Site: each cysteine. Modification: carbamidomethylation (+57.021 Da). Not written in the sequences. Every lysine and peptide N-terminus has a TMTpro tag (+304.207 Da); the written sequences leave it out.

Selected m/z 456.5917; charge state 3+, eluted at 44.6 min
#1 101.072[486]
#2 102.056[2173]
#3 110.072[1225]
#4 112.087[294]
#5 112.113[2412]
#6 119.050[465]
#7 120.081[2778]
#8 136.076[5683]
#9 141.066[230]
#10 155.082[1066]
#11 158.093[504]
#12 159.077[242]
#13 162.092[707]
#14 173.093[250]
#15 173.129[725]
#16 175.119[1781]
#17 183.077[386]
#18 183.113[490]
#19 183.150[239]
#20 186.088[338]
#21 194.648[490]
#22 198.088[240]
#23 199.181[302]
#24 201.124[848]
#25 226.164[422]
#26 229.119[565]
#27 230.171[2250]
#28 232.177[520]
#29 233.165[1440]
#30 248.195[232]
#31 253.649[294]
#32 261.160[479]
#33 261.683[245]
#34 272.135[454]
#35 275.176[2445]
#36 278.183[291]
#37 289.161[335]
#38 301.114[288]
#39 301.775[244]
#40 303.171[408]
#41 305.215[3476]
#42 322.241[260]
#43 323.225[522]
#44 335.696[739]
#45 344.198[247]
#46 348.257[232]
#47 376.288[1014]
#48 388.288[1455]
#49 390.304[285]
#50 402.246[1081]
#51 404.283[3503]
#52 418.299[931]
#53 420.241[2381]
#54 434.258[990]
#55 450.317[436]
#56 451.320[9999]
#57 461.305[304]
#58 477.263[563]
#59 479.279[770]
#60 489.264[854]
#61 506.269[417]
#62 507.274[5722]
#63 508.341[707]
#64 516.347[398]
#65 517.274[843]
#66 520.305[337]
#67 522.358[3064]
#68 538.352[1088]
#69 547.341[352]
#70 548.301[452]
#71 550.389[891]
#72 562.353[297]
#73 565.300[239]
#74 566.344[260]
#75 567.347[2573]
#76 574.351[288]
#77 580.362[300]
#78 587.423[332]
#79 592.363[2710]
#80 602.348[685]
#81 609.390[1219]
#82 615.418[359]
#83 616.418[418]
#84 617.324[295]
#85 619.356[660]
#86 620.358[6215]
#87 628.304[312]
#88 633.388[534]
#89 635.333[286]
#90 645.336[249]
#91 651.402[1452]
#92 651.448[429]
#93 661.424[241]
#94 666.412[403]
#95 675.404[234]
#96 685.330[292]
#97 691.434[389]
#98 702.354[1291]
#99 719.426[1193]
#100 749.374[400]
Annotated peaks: 136.076 imm. Y, 404.283 b1, 305.215 intact tag, 567.347 b2, 175.119 y1, 702.354 y6, 402.246 y3, 376.288 a1, 517.274 y4, 158.093 y1-NH3, 101.072 imm. Q, 272.135 y2-NH3, 666.412 b3, 289.161 y2, 628.304 y5-NH3, 112.087 imm. R-NH3, 685.330 y6-NH3, 645.336 y5
Assignment: VYVGQDLNR, medium or VYVGQDINR, very low
Mass alone cannot separate the I and L versions.
Neutral mass: 1366.753 Da

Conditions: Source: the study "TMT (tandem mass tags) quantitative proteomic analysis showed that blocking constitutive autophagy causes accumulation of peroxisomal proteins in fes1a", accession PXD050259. The sample is from Arabidopsis thaliana. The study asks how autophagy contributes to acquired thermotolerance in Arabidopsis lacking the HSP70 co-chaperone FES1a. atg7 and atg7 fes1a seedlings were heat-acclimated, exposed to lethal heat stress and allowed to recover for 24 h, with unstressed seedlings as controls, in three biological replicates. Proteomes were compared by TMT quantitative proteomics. Conditions of this sample: material: seedlings; medium: MS solid medium. The proteins were cleaved with trypsin. Instrument: Q Exactive HF; fragmentation: HCD.